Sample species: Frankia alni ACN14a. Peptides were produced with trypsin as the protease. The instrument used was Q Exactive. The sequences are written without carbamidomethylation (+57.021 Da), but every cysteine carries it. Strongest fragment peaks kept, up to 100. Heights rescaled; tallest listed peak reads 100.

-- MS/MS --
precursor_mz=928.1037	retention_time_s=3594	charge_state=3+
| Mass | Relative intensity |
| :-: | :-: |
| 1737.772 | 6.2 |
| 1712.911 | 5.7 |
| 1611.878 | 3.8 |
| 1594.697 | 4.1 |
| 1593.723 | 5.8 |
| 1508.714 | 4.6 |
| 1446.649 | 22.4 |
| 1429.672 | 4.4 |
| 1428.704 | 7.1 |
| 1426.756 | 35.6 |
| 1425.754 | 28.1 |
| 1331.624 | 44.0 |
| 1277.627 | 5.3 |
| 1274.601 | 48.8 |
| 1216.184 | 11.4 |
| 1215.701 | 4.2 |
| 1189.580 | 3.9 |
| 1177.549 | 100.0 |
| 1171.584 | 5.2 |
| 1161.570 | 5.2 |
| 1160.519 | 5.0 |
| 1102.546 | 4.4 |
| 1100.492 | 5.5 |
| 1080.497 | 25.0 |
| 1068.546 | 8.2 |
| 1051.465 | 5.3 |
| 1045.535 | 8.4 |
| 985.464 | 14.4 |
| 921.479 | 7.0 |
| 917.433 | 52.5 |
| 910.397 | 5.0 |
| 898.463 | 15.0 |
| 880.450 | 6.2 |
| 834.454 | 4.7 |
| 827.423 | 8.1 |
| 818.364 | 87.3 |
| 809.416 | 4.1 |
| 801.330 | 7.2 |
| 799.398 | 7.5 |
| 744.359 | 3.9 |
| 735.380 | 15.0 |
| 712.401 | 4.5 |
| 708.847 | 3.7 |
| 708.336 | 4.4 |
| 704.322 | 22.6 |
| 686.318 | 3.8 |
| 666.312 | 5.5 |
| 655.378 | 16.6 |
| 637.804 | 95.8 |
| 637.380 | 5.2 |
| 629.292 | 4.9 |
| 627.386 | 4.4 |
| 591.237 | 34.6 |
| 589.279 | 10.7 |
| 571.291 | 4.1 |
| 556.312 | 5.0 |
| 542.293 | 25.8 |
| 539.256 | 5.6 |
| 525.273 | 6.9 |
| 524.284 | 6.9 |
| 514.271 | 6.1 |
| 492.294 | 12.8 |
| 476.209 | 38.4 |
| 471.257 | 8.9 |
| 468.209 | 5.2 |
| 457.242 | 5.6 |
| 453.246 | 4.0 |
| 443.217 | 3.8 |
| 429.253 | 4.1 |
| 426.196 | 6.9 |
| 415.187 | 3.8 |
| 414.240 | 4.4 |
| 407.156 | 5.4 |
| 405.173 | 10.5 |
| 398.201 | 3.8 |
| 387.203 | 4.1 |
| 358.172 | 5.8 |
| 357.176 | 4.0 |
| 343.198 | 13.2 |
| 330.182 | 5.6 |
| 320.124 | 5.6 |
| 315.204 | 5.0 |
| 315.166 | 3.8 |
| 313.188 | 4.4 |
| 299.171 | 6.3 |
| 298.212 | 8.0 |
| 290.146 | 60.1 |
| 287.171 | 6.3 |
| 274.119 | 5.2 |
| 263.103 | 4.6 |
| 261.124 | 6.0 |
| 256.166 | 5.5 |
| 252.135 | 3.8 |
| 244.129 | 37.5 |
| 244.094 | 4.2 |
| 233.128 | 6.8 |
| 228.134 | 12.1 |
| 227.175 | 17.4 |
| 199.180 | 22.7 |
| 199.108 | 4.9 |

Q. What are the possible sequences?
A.
1. SGVVQALGDAFGSFDGPPYVNLDADDR [99%]

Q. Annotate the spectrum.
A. 290.146 [y2], 405.173 [y3], 476.209 [y4], 591.237 [y5], 704.322 [y6], 818.364 [y7], 917.433 [y8], 1080.497 [y9], 1177.549 [y10], 589.279 [y10++], 1274.601 [y11], 637.804 [y11++], 1331.624 [y12], 666.312 [y12++], 1446.649 [y13], 1593.723 [y14], 1737.772 [y16], 244.129 [b3], 343.198 [b4], 471.257 [b5], 542.293 [b6], 655.378 [b7], 712.401 [b8], 827.423 [b9], 898.463 [b10], 1045.535 [b11], 1102.546 [b12], 1189.580 [b13], 1508.714 [b16], 801.330 [y7-NH3], 1160.519 [y10-NH3], 629.292 [y11-NH3++], 453.246 [b5-H2O], 524.284 [b6-H2O], 809.416 [b9-H2O], 880.450 [b10-H2O], 1171.584 [b13-H2O], 315.204 [a4], 627.386 [a7], 228.134 [internal VQ], 233.128 [internal PY-CO], 244.094 [internal GDA], 252.135 [internal GPP], 256.166 [internal GVV], 261.124 [internal PY], 263.103 [internal FD], 299.171 [internal VQA], 313.188 [internal QAL], 320.124 [internal FDG], 357.176 [internal ALGD], 407.156 [internal GSFD], 457.242 [internal PPYV], 571.291 [internal PPYVN]

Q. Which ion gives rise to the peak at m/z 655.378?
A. The peak at m/z 655.378 is b7: the first 7 residues (SGVVQAL), charge 1+.